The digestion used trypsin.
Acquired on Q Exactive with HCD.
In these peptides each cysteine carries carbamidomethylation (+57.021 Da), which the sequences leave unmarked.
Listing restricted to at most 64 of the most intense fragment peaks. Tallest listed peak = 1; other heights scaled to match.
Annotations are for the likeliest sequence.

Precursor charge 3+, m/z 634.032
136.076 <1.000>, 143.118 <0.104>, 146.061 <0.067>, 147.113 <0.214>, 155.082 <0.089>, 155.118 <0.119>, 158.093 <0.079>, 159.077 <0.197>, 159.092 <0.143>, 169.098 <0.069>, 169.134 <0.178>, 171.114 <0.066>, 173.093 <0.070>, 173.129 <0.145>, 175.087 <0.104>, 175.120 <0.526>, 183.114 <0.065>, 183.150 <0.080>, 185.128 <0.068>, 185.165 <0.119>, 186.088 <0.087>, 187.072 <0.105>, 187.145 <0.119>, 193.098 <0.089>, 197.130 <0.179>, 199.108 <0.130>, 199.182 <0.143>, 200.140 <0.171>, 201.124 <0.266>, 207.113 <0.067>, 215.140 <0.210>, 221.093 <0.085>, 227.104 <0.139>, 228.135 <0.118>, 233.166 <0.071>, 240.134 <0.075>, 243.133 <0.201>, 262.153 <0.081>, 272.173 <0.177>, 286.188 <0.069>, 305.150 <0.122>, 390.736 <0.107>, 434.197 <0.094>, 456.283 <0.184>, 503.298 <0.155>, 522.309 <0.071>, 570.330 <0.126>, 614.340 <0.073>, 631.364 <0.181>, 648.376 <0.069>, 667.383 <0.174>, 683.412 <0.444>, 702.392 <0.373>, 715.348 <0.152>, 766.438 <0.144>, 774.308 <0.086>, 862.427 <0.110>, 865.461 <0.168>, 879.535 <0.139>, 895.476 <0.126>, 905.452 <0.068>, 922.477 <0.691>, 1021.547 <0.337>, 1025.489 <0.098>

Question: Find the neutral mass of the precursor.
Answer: 1899.074 Da, which is the difference m/z − 1.00728 multiplied by 3.

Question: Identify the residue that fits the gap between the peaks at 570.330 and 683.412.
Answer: The residue matching the gap of 113.082 is leucine or isoleucine (L/I), residue mass 113.084.

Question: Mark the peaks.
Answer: [(136.076, "immonium Y"), (158.093, "y1-17"), (169.134, "int PV-28"), (175.120, "y1"), (187.145, "int TL-28"), (193.098, "int GY-28"), (197.130, "int PV"), (200.140, "a2"), (215.140, "int TL"), (221.093, "int GY"), (228.135, "b2"), (390.736, "b7^2+"), (456.283, "int IKVD"), (503.298, "y4"), (570.330, "b5"), (683.412, "b6"), (702.392, "y6"), (865.461, "y7"), (879.535, "b8"), (905.452, "y8-17"), (922.477, "y8"), (1021.547, "y9")]

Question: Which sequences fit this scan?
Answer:
* NIKVDIPVVGYAQNTLR (99%)

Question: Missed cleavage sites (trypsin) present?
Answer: Cleavage was missed after K3, for a total of 1.

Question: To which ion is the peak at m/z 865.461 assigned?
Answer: The identity of the m/z 865.461 peak is y7: the last 7 residues (YAQNTLR), charge 1+.

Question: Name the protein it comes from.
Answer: Acetolactate synthase (ilvB, Q1PZC9, Kuenenia stuttgartiensis), residues 317 to 333.